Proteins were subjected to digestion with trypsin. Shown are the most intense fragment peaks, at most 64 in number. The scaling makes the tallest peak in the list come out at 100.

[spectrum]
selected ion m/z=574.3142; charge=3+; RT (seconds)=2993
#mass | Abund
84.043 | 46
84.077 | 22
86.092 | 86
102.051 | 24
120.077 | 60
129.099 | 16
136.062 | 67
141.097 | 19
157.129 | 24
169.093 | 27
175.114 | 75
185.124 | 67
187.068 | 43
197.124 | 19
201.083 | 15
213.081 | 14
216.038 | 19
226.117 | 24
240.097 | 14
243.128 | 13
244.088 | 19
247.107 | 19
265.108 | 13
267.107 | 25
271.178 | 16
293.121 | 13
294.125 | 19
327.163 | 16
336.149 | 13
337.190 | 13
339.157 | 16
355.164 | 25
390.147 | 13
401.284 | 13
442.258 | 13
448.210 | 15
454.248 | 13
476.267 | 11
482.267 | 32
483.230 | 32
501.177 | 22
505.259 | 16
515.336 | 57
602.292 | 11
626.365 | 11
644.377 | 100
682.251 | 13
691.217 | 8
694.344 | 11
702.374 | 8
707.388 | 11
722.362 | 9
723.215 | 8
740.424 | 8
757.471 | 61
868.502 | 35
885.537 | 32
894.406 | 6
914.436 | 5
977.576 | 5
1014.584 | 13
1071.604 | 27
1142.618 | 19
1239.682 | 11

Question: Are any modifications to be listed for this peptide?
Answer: Modifications to report: none.

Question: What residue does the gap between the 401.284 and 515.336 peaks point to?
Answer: The residue mass of asparagine (N) is 114.043, which matches the gap of 114.052.

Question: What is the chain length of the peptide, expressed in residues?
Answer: The peptide has 16 residues.

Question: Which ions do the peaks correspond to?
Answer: y1 (175.11); y3 (401.28); y4 (515.34); y5 (644.38); y6 (757.47); y7 (885.54); y8 (1014.58); y9 (1071.60); y10 (1142.62); y11 (1239.68); b2 (185.12); b5 (482.27); b8 (707.39); y2-NH3 (271.18); y5-H2O (626.37); y6-NH3 (740.42); y7-NH3 (868.50); a2 (157.13); int. PAG (226.12); int. PAPA (337.19); int. PAGE (355.16); int. PAGEQ (483.23); imm(E-H2O) (84.04)

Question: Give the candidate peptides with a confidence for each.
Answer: LAEPAPAGEQLENILR [confident, 99%]

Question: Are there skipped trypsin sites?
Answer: Missed sites: 0.

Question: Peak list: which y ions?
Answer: y1, y3, y4, y5, y6, y7, y8, y9, y10 and y11.